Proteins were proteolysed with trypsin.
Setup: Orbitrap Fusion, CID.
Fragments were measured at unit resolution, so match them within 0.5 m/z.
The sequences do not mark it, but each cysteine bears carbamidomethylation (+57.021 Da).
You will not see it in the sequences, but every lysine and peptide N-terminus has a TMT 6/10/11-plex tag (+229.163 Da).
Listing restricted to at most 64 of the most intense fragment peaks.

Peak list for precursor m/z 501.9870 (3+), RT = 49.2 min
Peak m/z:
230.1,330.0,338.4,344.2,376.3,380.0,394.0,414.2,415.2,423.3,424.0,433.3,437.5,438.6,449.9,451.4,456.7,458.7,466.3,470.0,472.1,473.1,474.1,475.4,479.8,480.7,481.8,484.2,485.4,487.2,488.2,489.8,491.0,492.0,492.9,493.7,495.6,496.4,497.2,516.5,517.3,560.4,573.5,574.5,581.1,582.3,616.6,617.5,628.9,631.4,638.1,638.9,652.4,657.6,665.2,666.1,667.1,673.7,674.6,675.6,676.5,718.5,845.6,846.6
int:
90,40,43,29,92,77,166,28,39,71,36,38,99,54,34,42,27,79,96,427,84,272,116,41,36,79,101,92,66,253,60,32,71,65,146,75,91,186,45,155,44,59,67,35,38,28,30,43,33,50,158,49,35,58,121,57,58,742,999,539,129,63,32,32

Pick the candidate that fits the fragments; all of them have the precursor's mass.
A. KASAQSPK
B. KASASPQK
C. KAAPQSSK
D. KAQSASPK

D, peptide KAQSASPK. Matched b and y ions by option: 9 for A, 6 for B, 5 for C and 11 for D.

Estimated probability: 0.95
Marked peaks: y1 = 376.3 | y3 = 560.4 | y4 = 631.4 | y5 = 718.5 | b3 2+ = 394.0 | b4 2+ = 437.5 | b6 2+ = 516.5 | y2 or b5 2+ = 473.1 | p-H2O 3+ = 496.4